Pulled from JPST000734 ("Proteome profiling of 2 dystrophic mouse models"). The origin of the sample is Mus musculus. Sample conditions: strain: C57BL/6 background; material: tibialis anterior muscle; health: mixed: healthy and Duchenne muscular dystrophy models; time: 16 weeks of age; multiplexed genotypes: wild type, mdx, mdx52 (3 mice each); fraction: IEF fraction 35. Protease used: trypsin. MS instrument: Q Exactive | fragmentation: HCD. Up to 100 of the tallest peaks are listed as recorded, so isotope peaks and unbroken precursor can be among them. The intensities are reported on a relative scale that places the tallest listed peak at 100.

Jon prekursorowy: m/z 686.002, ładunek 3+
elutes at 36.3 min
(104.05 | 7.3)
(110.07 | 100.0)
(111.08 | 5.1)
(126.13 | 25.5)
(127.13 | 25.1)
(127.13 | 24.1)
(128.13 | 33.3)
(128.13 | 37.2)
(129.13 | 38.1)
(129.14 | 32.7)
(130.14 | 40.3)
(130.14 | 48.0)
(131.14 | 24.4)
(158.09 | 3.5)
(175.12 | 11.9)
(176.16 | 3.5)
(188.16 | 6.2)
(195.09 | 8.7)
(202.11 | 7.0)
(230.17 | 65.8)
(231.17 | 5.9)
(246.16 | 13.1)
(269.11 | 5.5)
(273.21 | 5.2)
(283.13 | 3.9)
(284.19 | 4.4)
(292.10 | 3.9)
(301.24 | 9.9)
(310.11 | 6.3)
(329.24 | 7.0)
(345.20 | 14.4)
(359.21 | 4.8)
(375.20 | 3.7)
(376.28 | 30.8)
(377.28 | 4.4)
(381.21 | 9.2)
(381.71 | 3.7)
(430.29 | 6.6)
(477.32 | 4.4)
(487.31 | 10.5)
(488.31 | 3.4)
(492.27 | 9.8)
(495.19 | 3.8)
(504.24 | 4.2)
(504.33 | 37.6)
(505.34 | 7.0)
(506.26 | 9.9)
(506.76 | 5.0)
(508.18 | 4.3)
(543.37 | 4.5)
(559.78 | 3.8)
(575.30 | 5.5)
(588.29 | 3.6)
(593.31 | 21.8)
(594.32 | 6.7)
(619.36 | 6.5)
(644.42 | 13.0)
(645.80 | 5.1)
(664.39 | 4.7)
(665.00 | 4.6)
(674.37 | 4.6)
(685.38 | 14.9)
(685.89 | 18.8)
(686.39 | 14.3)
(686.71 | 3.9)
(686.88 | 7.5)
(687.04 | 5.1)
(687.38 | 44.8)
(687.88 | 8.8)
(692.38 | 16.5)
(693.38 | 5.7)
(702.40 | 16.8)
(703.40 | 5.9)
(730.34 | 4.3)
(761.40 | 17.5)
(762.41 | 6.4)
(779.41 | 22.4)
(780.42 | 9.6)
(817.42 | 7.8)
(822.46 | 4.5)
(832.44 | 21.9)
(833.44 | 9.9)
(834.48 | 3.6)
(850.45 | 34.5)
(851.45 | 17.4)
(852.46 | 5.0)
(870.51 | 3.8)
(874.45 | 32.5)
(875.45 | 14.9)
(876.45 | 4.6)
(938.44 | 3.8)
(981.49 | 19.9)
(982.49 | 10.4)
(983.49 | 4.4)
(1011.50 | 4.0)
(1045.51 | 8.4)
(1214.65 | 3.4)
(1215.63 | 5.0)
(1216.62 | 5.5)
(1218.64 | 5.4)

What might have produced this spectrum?
- [TMT6plex]-DFTVSAMHGDM[Oxidation]DQK[TMT6plex] 99%

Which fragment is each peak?
104.05 = imm(M), 110.07 = imm(H), 111.08 = imm(H) iso1, 126.13 = reporter, 127.13 = reporter, 127.13 = reporter, 128.13 = reporter, 128.13 = reporter, 129.13 = reporter, 129.14 = reporter, 130.14 = reporter, 130.14 = reporter, 131.14 = reporter, 195.09 = int. HG, 230.17 = cleaved tag, 231.17 = cleaved tag iso1, 269.11 = int. MH, 310.11 = int. HGD, 345.20 = b1+, 376.28 = y1+, 377.28 = y1+ iso1, 487.31 = y2-NH3+, 488.31 = y2-NH3+ iso1, 492.27 = b2+, 504.33 = y2+, 505.34 = y2+ iso1, 559.78 = b8++, 575.30 = b3-H2O+, 588.29 = b9++, 593.31 = b3+, 594.32 = b3+ iso1, 619.36 = y3+, 645.80 = b10++, 664.39 = a4+, 674.37 = b4-H2O+, 692.38 = b4+, 693.38 = b4+ iso1, 702.40 = y4-CH4SO+, 703.40 = y4-CH4SO+ iso1, 761.40 = b5-H2O+, 762.41 = b5-H2O+ iso1, 779.41 = b5+, 780.42 = b5+ iso1, 817.42 = y5-CH4SO+, 822.46 = a6+, 832.44 = b6-H2O+, 833.44 = b6-H2O+ iso1, 850.45 = b6+, 851.45 = b6+ iso1, 852.46 = b6+ iso2, 874.45 = y6-CH4SO+, 875.45 = y6-CH4SO+ iso1, 876.45 = y6-CH4SO+ iso2, 938.44 = y6+, 981.49 = b7+, 982.49 = b7+ iso1, 983.49 = b7+ iso2, 1011.50 = y7-CH4SO+

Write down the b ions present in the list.
b1, b2, b3, b4, b5, b6, b7, b8, b9 and b10.

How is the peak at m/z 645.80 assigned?
mz=645.80; ion=b10++; description=the first 10 residues (DFTVSAMHGD), charge 2+

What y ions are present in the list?
y1, y2, y3 and y6.